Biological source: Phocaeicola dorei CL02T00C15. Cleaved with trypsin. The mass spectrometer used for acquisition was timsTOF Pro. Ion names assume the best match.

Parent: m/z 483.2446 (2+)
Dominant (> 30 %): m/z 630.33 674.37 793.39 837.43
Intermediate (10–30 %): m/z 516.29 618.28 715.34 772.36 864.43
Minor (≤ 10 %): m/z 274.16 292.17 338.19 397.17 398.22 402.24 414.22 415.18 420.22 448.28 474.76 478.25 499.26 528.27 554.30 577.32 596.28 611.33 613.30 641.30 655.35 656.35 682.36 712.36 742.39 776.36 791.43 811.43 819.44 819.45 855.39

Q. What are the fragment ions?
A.
y3	402.24
y4	516.29
y5	630.33
y6	793.39
y7	864.43
y4-NH3	499.26
y5-NH3	613.30
y6-NH3	776.36

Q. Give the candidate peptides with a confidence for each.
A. TAYNNNIR [99%]
Likely co-fragmented peptide: KYPESTLK (2+, m/z 483.27): b2 292.17, y4 448.28, y5 577.32, y6 674.37, y7 837.43